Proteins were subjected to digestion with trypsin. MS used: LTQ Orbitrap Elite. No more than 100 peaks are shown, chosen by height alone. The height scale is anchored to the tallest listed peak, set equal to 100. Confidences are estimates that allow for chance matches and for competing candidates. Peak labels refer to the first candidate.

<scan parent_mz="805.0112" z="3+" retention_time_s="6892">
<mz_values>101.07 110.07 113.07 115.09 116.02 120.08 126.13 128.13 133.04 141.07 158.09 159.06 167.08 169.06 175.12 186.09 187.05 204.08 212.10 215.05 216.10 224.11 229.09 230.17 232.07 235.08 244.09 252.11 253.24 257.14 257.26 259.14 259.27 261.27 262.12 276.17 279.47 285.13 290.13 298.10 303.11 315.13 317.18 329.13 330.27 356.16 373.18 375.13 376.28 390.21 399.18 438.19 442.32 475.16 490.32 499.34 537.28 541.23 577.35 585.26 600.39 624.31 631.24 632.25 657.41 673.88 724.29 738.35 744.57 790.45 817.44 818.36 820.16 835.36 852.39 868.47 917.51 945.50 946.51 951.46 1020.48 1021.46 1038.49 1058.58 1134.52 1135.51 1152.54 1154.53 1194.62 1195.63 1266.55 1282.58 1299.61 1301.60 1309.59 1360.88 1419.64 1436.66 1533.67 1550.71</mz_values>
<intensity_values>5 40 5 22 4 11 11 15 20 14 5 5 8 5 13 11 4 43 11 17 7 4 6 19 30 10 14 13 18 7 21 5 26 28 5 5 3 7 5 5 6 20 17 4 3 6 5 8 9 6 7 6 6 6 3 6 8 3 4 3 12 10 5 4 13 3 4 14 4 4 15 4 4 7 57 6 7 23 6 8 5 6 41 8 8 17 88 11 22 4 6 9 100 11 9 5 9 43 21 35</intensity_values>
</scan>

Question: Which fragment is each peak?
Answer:
175.12	y1 +R
276.17	y2 +T
390.21	y3 +N
537.28	y4 +F
624.31	y5 +S
738.35	y6 +N
852.39	y7 +N
951.46	y8 +V
1038.49	y9 +S
1152.54	y10 +N
1299.61	y11 +F
1436.66	y12 +H
1550.71	y13 +N
232.07	b2 +AC(+57.02)
303.11	b3 +A
631.24	b10++
158.09	y1-NH3
259.14	y2-NH3
373.18	y3-NH3
835.36	y7-NH3
1020.48	y9-H2O
1021.46	y9-NH3
1134.52	y10-H2O
1135.51	y10-NH3
1282.58	y11-NH3
1419.64	y12-NH3
1533.67	y13-NH3
204.08	a2
186.09	internal AN
216.10	internal NT
224.11	internal NH-CO
229.09	internal NN
244.09	internal NE
252.11	internal NH
257.14	internal HF-CO
262.12	internal FN
285.13	internal HF
315.13	internal ANE
375.13	internal NEM
399.18	internal NHF
438.19	internal WNH
475.16	internal C(+57.02)ANE
585.26	internal WNHF
110.07	immonium H
120.08	immonium F
133.04	immonium C(cam)
126.13	tag reporter
128.13	tag reporter

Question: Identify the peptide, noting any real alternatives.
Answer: AC(+57.02)ANEMWNHFNSVNNSFNTR
How sure: 99%

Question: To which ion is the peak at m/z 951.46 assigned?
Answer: m/z 951.46 = y8; the last 8 residues (VNNSFNTR), charge 1+.